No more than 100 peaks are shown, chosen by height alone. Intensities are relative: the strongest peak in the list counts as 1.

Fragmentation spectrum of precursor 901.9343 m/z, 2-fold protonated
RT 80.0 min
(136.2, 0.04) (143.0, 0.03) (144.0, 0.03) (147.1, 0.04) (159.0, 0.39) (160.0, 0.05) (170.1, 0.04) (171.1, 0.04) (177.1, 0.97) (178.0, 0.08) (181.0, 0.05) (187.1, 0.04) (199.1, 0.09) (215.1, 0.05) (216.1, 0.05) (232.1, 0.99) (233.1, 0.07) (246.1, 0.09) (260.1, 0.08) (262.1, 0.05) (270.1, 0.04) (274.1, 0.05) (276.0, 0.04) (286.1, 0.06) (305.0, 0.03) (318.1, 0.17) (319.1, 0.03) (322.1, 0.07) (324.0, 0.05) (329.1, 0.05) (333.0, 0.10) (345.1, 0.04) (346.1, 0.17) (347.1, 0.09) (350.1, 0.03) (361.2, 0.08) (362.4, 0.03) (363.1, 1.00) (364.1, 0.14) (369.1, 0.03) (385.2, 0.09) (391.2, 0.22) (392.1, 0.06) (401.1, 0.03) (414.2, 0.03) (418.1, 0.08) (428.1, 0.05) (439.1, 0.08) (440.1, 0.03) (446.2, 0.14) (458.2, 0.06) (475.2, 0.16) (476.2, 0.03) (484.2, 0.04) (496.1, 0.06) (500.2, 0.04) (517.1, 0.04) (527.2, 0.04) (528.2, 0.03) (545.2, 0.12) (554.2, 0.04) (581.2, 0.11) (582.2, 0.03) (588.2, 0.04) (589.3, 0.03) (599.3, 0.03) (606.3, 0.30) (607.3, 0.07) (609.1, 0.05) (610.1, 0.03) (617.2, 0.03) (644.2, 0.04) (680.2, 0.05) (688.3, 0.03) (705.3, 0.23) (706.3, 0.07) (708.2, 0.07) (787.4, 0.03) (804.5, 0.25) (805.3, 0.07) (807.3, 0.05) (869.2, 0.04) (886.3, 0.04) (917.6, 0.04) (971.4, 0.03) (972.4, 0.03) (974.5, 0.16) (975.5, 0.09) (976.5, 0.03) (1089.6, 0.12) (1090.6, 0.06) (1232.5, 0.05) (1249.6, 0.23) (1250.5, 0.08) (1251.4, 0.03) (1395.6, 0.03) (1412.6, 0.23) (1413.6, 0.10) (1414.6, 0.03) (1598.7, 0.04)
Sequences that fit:
1. (cam)-FWYC(cam)DGIVVMNTLK | likely, 80%
Peak annotations:
147.1: y1
159.0: immonium W
177.1: a1
260.1: y2
361.2: y3
363.1: a2
391.2: b2
392.1: b2 M+1
458.2: y4-NH3
475.2: y4
476.2: y4 M+1
545.2: y10++
554.2: b3
588.2: y5-H2O
606.3: y5
607.3: y5 M+1
688.3: y6-NH3
705.3: y6
706.3: y6 M+1
787.4: y7-NH3
804.5: y7
805.3: y7 M+1
886.3: b6
917.6: y8
971.4: a7
974.5: y9
975.5: y9 M+1
1089.6: y10
1090.6: y10 M+1
1232.5: y11-NH3
1249.6: y11
1250.5: y11 M+1
1395.6: y12-NH3
1412.6: y12
1413.6: y12 M+1
1598.7: y13

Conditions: Protease for the digest: trypsin. Note that fragmentation was by HCD. Fragment m/z values are accurate only to about 0.5.